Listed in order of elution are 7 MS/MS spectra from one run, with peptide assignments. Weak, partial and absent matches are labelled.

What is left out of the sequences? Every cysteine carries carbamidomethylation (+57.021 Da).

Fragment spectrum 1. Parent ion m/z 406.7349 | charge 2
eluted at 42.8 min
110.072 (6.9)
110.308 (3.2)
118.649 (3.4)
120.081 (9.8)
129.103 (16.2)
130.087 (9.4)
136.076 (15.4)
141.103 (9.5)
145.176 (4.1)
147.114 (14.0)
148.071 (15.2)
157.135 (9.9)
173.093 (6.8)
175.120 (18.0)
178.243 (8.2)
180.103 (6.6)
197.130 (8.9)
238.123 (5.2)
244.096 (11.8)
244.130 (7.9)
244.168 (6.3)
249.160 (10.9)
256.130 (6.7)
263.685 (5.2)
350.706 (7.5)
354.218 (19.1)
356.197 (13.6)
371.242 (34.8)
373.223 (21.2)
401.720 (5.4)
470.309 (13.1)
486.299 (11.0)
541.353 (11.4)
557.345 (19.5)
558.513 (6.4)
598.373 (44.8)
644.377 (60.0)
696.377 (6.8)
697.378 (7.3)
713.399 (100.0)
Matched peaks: y1 +R = 175.120; y3 +PT = 373.223; y5 +AL = 557.345; y6 +S = 644.377; b3 +APS = 256.130; y3-NH3 = 356.197; b3-H2O = 238.123; a2 = 141.103
Putative peptide: APSALPTR
Confidence: good
Other candidates: none found
Modified residues: none | Formula: C35H61N11O11 | Calculated monoisotopic mass: 811.4552 Da | Precursor mass error: +0.1 ppm

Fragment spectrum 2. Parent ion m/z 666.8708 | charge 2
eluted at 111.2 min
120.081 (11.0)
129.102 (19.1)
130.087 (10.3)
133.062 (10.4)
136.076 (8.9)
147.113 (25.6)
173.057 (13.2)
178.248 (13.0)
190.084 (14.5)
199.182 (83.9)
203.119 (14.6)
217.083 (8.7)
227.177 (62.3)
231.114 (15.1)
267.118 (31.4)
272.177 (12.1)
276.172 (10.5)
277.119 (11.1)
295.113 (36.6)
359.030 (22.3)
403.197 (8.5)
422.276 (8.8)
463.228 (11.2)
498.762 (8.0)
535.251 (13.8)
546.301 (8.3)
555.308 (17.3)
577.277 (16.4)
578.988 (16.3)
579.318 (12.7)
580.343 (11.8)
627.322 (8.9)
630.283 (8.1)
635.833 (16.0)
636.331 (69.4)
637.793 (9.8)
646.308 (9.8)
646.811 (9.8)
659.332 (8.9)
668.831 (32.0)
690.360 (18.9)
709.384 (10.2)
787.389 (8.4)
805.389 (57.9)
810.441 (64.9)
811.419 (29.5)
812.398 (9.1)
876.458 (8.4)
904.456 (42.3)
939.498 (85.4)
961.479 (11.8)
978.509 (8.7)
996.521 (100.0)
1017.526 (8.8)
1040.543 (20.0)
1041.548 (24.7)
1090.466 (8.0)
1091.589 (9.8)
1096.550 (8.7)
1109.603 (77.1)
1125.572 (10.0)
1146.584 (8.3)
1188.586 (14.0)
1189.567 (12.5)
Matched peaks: none
Putative peptide: unidentified

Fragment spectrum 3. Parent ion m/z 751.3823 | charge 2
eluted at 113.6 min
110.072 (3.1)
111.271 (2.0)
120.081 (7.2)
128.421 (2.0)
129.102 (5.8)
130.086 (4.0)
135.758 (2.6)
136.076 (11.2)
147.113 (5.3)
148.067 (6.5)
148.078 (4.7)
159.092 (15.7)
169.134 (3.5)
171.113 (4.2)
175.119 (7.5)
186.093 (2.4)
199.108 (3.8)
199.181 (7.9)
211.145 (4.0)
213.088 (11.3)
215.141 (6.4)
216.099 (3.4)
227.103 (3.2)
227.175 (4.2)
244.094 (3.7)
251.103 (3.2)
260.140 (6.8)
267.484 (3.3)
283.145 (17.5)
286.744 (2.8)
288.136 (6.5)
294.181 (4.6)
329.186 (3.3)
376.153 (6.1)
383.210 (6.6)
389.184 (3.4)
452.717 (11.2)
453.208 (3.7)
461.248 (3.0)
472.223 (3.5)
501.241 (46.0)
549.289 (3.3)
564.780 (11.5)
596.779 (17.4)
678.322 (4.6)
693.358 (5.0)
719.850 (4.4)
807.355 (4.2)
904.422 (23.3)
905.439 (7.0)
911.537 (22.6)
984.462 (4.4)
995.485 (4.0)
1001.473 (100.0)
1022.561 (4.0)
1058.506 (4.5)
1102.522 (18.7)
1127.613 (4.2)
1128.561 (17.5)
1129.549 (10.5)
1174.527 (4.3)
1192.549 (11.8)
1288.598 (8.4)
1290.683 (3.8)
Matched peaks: none
Putative peptide: no reliable match

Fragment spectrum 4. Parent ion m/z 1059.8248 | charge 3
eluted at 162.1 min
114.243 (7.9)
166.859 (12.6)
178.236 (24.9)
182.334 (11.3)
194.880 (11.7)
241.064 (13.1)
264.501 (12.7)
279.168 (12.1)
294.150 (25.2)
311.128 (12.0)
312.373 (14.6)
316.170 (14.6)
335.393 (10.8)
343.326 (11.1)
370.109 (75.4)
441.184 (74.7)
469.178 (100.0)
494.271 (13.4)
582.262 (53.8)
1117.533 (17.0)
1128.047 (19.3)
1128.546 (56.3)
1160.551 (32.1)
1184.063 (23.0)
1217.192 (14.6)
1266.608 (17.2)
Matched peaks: none
Putative peptide: not identified

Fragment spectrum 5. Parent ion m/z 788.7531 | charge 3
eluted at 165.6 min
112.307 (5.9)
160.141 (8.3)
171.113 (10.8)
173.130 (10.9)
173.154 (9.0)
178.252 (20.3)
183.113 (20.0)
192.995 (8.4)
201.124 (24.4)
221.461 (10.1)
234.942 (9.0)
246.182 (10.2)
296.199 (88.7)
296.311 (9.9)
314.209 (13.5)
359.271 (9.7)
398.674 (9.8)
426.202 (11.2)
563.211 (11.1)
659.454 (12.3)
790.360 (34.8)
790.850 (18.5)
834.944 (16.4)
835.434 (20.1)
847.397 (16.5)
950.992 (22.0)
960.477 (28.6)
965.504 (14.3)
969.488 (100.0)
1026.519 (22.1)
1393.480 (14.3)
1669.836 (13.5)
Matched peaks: none
Putative peptide: unidentified

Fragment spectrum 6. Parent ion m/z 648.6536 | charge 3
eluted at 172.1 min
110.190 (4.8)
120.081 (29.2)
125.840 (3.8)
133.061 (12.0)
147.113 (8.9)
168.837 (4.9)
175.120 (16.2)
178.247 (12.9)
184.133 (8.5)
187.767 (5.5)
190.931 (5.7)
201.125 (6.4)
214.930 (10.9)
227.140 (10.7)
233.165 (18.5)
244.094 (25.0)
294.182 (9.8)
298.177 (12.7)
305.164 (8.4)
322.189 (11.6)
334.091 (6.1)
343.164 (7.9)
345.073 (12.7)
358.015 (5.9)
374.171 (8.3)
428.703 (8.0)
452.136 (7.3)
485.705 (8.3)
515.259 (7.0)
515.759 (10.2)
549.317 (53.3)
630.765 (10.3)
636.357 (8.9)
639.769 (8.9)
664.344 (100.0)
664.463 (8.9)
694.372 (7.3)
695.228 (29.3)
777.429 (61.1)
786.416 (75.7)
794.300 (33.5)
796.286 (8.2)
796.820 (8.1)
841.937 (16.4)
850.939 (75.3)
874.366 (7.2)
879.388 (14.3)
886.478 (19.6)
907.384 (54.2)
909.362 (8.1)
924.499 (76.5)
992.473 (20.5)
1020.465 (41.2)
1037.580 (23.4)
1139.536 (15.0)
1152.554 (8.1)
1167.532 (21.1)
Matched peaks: none
Putative peptide: unassigned

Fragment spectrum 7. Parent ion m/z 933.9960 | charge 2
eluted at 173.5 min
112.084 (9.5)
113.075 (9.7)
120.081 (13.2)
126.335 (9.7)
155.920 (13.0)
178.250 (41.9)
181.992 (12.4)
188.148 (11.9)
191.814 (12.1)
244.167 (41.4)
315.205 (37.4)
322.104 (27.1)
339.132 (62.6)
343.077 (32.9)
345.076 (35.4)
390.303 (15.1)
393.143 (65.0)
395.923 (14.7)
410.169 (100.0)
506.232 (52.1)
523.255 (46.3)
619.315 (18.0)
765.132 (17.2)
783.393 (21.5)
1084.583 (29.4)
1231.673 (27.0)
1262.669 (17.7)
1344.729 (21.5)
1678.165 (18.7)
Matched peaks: none
Putative peptide: no peptide assigned

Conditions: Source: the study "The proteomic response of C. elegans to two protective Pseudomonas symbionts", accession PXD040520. The sample comes from Caenorhabditis elegans. About 1,500 worms per replicate were lysed with SDS/guanidinium buffer, sonicated with glass beads, reduced, alkylated and digested by SP3. Label-free DDA HCD nanoLC-MS/MS used a 2 h gradient on a 50 cm C18 column with an Orbitrap Fusion Lumos. The sample: material: whole body; genotype: wild type; treatment: Pseudomonas lurida MYb11; time: 12 h post L4 (young adult); medium: peptone-free medium plates. Proteolysis: trypsin. Which instrument and fragmentation? Orbitrap Fusion Lumos and HCD.